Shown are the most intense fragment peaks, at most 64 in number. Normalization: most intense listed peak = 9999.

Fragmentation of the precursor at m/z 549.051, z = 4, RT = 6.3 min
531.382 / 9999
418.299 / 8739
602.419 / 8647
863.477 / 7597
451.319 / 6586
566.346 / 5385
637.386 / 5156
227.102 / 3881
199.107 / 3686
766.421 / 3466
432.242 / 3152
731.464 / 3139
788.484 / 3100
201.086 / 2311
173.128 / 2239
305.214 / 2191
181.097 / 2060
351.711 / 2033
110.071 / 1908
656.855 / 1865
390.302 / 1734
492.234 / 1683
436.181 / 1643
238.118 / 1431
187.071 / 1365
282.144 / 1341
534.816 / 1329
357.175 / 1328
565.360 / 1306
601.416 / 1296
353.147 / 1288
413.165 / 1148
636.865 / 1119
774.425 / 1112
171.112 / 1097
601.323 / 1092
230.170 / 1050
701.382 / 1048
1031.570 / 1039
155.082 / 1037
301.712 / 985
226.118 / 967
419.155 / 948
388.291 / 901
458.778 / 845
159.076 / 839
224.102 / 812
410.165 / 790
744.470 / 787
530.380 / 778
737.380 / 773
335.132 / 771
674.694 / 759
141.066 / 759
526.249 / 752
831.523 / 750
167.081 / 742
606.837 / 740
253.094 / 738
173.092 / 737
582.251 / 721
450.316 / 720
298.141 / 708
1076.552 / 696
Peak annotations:
- y1+, 451.319
- y2+, 566.346
- y3+, 637.386
- y4+, 766.421
- y5+, 863.477
- y5++, 432.242
- b1+, 418.299
- b2+, 531.382
- b3+, 602.419
- b4+, 731.464
- b5+, 788.484
- b8+, 1031.570
- y9-H2O++, 601.323
- a1+, 390.302
- internal GP, 155.082
- internal EG-CO, 159.076
- internal PT-CO, 171.112
- internal AE-CO, 173.092
- internal PT-H2O, 181.097
- internal EG, 187.071
- internal PT, 199.107
- internal AE, 201.086
- internal PE, 227.102
- internal PEA, 298.141
- internal GPTT, 357.175
- internal PEAD, 413.165
- internal PTTPE, 526.249
- cleaved tag, 305.214
Best match: (tmtpro)-IIAEGAN(deam)GPTTPEADK(tmtpro)
Probability: 95%
Elemental formula: C83[13C]14H159N19[15N]4O33 | Monoisotopic mass: 2192.1822 Da | Backbone bonds with an ion: 11 of 15 | Measured neutral mass: 2192.175 Da | Order not shown by the fragments: A6-G8, P9-T11

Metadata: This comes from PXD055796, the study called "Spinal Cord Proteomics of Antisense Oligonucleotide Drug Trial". The sample was sourced from Homo sapiens. The sample: run type: fraction series; material: spinal cord tissue; extract: high-pH reversed-phase peptide fraction; fraction: 56. Proteins were cut into peptides with trypsin. Instrument: Orbitrap Astral; fragmentation: HCD.